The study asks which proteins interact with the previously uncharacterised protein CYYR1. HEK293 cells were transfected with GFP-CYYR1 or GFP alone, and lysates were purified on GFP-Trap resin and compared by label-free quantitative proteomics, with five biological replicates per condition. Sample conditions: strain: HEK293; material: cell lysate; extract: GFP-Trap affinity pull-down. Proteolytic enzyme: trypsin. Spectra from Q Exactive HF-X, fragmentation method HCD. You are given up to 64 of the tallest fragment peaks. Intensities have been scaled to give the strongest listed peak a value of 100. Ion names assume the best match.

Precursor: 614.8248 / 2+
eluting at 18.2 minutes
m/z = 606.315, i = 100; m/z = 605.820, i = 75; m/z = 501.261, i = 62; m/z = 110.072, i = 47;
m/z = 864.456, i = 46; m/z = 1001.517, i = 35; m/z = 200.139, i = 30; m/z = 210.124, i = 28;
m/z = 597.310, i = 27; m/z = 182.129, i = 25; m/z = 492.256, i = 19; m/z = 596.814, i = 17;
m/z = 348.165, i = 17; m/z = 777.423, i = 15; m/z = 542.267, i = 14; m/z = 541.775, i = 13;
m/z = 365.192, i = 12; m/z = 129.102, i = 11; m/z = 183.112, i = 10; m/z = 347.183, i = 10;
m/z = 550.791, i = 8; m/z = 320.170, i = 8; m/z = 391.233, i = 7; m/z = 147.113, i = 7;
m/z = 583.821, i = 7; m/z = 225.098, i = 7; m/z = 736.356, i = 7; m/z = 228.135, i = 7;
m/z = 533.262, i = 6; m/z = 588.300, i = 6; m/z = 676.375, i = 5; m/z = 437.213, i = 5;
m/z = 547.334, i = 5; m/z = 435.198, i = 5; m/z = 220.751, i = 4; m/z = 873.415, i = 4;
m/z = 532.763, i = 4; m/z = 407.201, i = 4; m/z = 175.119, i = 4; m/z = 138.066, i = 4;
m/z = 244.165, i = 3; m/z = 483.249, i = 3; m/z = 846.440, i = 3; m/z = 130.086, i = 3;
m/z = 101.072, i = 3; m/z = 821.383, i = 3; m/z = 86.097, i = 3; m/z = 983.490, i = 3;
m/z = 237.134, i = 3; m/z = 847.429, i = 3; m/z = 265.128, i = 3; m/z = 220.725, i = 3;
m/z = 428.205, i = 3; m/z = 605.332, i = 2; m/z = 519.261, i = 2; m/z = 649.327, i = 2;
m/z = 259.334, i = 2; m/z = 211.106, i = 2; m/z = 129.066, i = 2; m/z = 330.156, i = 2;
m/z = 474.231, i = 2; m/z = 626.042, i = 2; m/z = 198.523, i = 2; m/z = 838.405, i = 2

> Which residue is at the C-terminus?
K, lysine.

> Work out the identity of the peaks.
606.315 precursor-NH3²⁺, 605.820 precursor-H2O²⁺, 501.261 y8²⁺, 110.072 immonium H, 864.456 y7, 1001.517 y8, 200.139 a2, 210.124 b2-H2O, 492.256 y8-H2O²⁺, 348.165 b3-NH3, 777.423 y6, 541.775 b9²⁺, 365.192 b3, 129.102 y1-H2O, 347.183 b3-H2O, 550.791 y9²⁺, 391.233 y3, 147.113 y1, 225.098 internal HS, 228.135 b2, 533.262 b9-NH3²⁺, 676.375 y5, 547.334 y4, 435.198 b4-NH3, 532.763 b9-H2O²⁺, 846.440 y7-H2O, 130.086 y1-NH3, 101.072 a1, 821.383 b7-NH3, 237.134 internal VH, 847.429 y7-NH3, 211.106 b2-NH3, 474.231 internal STER

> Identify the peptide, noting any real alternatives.
QVHSTERPFK
Confidence in the match: 99%

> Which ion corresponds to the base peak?
The peak at m/z 606.315 is assigned to precursor-NH3²⁺, which represents the whole peptide after loss of ammonia.

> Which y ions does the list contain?
y1, y3, y4, y5, y6, y7, y8 and y9.

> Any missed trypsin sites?
Count: 0.

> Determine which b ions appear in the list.
b2, b3 and b9.